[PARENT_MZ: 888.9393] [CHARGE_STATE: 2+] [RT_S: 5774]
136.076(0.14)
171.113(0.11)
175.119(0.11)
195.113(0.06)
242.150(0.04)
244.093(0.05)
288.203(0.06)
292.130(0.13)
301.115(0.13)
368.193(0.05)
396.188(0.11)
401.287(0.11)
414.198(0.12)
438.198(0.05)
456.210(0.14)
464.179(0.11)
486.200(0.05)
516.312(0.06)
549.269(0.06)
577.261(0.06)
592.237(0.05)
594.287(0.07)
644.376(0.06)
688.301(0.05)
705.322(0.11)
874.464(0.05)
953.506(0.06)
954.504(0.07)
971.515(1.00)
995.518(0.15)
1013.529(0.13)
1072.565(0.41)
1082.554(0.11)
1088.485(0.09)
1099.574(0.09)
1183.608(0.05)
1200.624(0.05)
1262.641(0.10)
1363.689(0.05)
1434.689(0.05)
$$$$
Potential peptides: {"IGAGDYQPTEQDILRT": "85%"}
PTMs: none
Calculated mass: 1775.8690 Da
Mass error: -2.8 ppm
Backbone bonds with an ion: 6 of 15
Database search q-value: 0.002
From protein: Guanine nucleotide-binding protein G(o) subunit alpha (Gnao1, P18872)
Neutral mass: 1775.864 Da
Termini: one end was not made by the enzyme
Identified fragments: {"874.464": "y7", "1072.565": "y9", "1200.624": "y10", "1363.689": "y11", "171.113": "b2", "242.150": "b3", "414.198": "b5", "577.261": "b6", "705.322": "b7", "396.188": "b5-H2O", "688.301": "b7-NH3", "549.269": "a6", "244.093": "AGD internal", "301.115": "GAGD internal", "456.210": "QPTE internal", "464.179": "GDYQ internal", "136.076": "imm(Y)"}

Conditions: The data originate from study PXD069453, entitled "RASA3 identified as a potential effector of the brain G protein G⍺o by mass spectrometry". Sample from Mus musculus. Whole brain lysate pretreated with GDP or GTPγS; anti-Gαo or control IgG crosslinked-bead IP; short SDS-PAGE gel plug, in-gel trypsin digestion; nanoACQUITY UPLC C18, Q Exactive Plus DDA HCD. Experimental condition: material: whole brain lysate immunoprecipitate; treatment: anti-Gαo IP, GTPγS; dose: 100 µM nucleotide; extract: gel plug in-gel tryptic digest. Digest: trypsin. Note that the instrument was Q Exactive Plus.